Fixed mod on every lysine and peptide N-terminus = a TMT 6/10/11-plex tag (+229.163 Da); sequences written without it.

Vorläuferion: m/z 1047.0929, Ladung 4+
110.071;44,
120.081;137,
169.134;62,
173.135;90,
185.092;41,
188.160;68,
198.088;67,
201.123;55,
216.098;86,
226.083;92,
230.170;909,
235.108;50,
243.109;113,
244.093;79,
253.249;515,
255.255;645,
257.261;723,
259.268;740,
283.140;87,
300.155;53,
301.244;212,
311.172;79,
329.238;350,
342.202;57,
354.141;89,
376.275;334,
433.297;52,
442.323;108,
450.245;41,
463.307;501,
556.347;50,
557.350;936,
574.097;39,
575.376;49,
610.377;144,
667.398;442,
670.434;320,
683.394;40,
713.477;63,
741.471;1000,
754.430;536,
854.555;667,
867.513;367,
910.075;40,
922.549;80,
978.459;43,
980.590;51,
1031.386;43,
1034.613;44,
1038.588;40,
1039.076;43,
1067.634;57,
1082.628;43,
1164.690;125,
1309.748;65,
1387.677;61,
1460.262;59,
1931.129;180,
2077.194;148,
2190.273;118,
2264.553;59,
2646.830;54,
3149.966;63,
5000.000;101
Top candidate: LDLAIPVNKPGQLQSFLLSGTQNQPSLLSGFSK
Estimated probability: 85%
PTMs: only the fixed ones; Molecular formula: C182[13C]12H317N44[15N]3O54; Calculated mass: 4184.3818 Da; Bonds covered: 9 of 32; Observed mass: 4184.342 Da; Specificity: one end was not made by the enzyme; Residues whose order the peaks leave open: L1-Q24
Assignments: 120.081 [immonium F], 230.170 [cleaved tag], 283.140 [int(PGQ)], 300.155 [int(DLA)], 311.172 [int(PVN)], 376.275 [y1+], 463.307 [y2+], 610.377 [y3+], 667.398 [y4+], 754.430 [y5+], 867.513 [y6+], 980.590 [y7+], 1067.634 [y8+], 1164.690 [y9+]

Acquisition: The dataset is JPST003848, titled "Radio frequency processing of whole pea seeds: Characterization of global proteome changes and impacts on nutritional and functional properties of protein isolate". Species of origin: Lathyrus oleraceus subsp. oleraceus. Enzyme used for proteolysis: trypsin. Note that the instrument was Q Exactive.